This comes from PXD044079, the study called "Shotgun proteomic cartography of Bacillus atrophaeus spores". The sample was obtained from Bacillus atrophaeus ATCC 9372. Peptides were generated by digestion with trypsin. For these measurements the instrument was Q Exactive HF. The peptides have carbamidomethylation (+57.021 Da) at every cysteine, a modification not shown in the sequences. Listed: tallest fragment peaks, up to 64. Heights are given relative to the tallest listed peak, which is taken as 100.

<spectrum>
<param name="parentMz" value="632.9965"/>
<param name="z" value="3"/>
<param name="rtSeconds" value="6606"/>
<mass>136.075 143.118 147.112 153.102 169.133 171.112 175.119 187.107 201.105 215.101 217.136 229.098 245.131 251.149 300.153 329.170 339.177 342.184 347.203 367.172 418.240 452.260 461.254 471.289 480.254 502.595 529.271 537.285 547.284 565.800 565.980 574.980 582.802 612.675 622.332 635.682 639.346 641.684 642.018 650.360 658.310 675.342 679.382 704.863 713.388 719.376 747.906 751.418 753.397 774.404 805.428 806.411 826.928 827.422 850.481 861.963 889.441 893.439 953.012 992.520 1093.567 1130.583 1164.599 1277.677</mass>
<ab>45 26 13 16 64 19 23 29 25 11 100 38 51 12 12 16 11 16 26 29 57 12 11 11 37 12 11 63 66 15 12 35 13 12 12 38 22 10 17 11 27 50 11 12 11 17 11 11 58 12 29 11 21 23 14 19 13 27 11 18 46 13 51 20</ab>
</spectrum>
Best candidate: IMFPMIATVNEFREAK
Conf.: 99%
Formula: C86H137N21O23S2 | Mass error: +2.1 ppm | Intensity explained: 36% | Cleavages seen: 10 of 15 | Protein match: Phosphoenolpyruvate-protein phosphotransferase (BATR1942_04720, A0ABM5LVL8) | Position in protein: 388-403 | Taxon: Bacillus atrophaeus | Precursor neutral mass: 1895.968 Da | Residues the ladder does not order: I1-M2, N10-E11, F12-A15
Interpreted peaks: 147.112 is y1 +K | 650.360 is y5 | 893.439 is y7 +NE | 992.520 is y8 +V | 1093.567 is y9 +T | 547.284 is y9^2 | 1164.599 is y10 +A | 582.802 is y10^2 | 1277.677 is y11 +I | 639.346 is y11^2 | 704.863 is y12^2 +M | 753.397 is y13^2 +P | 502.595 is y13^3 | 826.928 is y14^2 +F | 245.131 is b2 +IM | 217.136 is a2 | 342.184 is int PMI | 827.422 is y14^2 M+1